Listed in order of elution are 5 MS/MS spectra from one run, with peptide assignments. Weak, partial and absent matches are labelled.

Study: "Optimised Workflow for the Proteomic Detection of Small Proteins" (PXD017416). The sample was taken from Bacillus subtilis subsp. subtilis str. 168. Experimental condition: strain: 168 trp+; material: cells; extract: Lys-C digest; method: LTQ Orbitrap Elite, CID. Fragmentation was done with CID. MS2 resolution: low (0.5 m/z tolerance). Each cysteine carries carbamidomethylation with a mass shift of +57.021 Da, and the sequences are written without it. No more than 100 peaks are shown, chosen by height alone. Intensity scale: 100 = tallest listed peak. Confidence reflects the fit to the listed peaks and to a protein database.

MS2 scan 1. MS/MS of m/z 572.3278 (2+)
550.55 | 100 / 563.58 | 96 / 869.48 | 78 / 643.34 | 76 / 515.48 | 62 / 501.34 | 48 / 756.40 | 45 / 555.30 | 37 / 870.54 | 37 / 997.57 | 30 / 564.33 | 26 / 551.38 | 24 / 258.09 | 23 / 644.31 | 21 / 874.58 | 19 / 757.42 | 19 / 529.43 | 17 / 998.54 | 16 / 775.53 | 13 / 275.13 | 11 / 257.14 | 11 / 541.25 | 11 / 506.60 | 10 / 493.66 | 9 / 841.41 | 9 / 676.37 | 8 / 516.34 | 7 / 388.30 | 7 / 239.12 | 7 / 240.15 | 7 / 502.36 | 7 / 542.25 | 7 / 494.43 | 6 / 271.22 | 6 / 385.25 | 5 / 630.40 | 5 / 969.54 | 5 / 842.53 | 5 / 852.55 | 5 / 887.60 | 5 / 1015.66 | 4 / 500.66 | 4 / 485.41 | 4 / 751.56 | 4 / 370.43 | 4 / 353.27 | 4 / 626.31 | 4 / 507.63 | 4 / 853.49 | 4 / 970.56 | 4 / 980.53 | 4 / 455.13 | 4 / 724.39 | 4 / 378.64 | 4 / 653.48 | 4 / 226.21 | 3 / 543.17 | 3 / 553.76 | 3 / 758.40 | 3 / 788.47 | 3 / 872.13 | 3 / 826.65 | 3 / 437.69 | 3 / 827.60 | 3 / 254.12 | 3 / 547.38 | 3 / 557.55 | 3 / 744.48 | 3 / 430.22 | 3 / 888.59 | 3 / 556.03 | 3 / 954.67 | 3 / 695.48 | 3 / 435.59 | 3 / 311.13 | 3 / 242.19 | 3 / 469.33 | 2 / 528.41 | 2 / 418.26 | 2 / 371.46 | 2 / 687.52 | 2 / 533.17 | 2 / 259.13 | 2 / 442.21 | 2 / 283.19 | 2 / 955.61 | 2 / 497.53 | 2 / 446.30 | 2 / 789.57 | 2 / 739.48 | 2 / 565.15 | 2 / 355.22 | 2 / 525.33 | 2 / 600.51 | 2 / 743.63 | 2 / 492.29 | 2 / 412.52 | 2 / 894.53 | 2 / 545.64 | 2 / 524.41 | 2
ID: no peptide assigned

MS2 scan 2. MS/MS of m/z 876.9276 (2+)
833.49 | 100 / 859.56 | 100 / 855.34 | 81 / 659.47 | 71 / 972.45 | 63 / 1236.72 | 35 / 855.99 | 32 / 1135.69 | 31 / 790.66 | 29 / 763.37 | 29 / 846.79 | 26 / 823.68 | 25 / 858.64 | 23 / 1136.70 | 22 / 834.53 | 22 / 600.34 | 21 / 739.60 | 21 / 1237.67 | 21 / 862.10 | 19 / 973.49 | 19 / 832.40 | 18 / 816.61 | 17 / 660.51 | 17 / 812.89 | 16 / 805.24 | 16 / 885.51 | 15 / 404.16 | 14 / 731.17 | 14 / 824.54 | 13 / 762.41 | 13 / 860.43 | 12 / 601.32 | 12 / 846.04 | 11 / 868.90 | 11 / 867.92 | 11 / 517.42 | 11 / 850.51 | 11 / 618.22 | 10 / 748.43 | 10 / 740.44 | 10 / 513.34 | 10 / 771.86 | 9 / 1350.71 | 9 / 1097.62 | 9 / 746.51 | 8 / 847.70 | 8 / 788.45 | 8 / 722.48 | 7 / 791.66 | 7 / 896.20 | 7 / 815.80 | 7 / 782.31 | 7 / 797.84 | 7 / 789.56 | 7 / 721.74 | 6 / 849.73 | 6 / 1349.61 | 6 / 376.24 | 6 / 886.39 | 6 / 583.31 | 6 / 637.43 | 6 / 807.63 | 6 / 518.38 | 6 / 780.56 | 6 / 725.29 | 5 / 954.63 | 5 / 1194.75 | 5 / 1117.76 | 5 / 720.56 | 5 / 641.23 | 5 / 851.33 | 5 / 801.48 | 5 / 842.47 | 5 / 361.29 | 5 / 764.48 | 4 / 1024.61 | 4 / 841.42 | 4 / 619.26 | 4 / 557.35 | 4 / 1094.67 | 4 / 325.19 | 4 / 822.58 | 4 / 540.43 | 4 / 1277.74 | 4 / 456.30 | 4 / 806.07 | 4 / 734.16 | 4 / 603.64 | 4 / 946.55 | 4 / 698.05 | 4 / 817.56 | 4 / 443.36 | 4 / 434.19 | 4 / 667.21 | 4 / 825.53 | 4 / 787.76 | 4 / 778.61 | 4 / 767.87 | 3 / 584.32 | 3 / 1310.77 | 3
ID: [Carbamyl]-TMQLTYSPEPGETKK
Confidence: 0.45
Other contenders: [Carbamyl]-TMQITYSPEPGETKK - 0.45
The sequence fits with Ile and with Leu.
Explained peaks (best match): 659.47 y6, 972.45 y9, 1236.72 y11, 1135.69 y10, 763.37 b6-H2O, 1136.70 y10 isotope, 600.34 b5-H2O, 739.60 y13^2, 1237.67 y11 isotope, 973.49 y9 isotope, 660.51 y6 isotope, 805.24 y14^2, 885.51 y8, 404.16 b3, 867.92 precursor-H2O^2, 517.42 b4, 850.51 b7-H2O, 618.22 b5, 788.45 y7, 886.39 y8 isotope, 954.63 y9-H2O, 1117.76 y10-H2O, 619.26 b5 isotope, 1094.67 b9

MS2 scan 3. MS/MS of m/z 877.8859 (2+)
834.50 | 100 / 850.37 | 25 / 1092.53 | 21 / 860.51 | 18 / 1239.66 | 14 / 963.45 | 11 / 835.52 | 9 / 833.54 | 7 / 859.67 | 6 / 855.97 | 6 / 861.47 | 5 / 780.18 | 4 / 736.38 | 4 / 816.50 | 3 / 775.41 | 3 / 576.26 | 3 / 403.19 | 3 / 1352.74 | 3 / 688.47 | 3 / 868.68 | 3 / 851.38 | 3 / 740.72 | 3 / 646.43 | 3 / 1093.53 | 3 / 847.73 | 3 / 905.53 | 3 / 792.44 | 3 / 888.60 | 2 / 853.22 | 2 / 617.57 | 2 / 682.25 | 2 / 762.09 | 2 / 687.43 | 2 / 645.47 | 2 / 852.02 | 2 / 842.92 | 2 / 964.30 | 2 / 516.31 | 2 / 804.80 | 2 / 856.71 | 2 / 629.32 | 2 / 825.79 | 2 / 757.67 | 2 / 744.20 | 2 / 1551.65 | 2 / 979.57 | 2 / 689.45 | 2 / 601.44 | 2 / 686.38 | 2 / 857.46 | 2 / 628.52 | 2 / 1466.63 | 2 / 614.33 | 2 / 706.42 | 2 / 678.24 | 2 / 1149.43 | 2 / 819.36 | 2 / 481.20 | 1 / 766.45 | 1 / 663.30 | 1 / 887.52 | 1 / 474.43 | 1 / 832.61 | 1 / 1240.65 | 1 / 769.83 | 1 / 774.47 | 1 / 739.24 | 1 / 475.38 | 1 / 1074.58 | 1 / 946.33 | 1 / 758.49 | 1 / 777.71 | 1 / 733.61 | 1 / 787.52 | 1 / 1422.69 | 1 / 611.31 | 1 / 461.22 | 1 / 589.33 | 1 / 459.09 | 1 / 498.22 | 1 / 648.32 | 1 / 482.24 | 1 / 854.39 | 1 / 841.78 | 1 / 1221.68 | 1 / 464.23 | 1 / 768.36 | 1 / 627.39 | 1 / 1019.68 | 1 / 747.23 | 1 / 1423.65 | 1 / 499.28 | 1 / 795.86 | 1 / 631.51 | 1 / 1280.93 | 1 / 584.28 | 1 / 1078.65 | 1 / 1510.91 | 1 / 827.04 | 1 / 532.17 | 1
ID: no peptide assigned

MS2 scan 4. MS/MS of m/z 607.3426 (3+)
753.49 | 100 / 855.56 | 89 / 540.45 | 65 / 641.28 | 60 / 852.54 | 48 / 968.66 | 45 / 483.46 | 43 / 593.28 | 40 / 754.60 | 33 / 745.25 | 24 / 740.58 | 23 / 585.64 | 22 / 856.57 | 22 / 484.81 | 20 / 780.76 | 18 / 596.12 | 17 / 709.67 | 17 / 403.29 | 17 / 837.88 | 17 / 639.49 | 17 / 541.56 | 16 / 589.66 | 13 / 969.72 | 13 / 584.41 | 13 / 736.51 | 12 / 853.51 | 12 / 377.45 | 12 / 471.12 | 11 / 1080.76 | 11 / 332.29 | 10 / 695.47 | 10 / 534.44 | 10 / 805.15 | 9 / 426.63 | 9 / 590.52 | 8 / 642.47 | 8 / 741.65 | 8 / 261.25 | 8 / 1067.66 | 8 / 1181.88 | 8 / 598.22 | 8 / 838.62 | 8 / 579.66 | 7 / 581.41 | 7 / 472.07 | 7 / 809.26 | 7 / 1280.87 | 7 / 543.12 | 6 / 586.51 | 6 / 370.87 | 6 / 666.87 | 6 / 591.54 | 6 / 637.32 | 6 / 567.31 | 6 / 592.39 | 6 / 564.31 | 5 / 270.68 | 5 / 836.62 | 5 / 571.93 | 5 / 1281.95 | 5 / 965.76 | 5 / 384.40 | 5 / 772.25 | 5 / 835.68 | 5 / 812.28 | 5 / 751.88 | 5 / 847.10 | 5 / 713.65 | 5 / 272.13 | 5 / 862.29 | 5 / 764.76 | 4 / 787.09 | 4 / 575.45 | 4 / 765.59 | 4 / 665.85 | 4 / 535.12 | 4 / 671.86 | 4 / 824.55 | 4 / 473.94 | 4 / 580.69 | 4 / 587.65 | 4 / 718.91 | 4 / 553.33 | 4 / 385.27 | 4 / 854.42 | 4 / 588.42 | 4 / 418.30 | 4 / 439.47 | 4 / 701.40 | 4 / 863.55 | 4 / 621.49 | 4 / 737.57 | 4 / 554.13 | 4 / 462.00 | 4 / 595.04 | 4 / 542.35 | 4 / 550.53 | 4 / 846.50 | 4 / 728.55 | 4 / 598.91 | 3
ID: [Carbamyl]-RLASLGVDLVNVHAAGGK
Confidence: 0.80
Other contenders: something else - 0.20
Explained peaks: 753.49 y8, 855.56 b8, 540.45 y6, 641.28 b12^2, 852.54 y9, 968.66 b9, 483.46 y10^2, 745.25 b14^2, 740.58 b7, 856.57 b8 isotope, 484.81 b9^2, 780.76 b15^2, 709.67 b13^2, 403.29 y5, 837.88 b17^2, 639.49 y7, 541.56 y6 isotope, 969.72 b9 isotope, 584.41 b5, 853.51 y9 isotope, 377.45 y8^2, 1080.76 y11, 332.29 y4, 534.44 b10^2, 426.63 y9^2, 741.65 b7 isotope, 261.25 y3, 1067.66 b10, 1181.88 b11, 1280.87 b12, 1281.95 b12 isotope, 965.76 y10, 384.40 b3

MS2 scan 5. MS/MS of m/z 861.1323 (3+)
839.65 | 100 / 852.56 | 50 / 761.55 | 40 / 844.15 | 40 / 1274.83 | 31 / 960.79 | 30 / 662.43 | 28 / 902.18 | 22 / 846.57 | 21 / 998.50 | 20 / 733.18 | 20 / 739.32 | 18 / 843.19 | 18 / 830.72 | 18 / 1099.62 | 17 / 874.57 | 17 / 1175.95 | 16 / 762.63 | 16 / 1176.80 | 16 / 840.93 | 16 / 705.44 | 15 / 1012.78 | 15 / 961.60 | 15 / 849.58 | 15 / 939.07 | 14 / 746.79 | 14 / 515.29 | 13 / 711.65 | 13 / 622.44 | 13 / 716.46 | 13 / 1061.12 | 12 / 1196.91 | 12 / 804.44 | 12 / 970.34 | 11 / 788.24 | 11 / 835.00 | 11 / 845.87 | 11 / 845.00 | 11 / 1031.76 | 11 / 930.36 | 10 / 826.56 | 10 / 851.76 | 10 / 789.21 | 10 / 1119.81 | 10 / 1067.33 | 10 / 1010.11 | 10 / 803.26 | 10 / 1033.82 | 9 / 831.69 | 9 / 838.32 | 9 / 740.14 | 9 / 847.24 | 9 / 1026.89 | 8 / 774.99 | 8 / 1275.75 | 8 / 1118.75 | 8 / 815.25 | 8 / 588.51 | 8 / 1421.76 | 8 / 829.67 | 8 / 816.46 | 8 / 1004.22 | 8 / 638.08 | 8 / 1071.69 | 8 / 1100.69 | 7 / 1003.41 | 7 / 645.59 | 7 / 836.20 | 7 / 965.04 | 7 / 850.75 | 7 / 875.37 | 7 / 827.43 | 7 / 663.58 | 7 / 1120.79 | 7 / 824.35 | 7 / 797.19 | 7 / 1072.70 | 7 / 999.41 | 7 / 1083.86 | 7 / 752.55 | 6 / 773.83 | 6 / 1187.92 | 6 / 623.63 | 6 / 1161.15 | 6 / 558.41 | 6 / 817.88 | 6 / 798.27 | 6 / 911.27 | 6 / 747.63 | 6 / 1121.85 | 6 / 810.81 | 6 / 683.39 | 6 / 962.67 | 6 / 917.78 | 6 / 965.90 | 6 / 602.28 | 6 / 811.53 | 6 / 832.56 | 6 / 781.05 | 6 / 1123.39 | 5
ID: none found